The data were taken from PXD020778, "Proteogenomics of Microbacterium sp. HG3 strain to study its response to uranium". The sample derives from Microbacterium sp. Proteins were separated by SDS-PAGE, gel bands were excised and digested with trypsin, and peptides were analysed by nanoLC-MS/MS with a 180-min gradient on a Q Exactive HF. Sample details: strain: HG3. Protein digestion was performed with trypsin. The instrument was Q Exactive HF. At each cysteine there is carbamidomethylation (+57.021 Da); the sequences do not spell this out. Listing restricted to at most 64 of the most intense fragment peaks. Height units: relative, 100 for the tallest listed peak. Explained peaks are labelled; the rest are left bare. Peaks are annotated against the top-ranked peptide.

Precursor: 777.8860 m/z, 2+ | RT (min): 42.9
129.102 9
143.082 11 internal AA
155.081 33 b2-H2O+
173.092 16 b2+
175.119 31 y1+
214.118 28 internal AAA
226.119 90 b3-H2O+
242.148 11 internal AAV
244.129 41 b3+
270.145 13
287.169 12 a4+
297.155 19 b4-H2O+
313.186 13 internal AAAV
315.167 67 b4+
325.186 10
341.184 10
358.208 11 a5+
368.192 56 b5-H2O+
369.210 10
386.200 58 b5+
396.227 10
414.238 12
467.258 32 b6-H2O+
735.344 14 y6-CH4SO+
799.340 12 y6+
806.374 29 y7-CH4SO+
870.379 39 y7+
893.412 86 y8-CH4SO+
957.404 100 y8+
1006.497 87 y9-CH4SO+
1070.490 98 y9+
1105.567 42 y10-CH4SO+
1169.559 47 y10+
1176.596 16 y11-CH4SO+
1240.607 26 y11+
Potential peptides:
- ATAAAVLSANYM[Oxidation]AER, 99%
Mods: oxidation on M12 | Calculated mass: 1553.7508 Da | Cleavages seen: 9 of 14 | Protein match: Glycine dehydrogenase (decarboxylating) (gcvP, A0A4Y4BAK5) | Position in protein: 788-802 | Observed mass: 1553.757 Da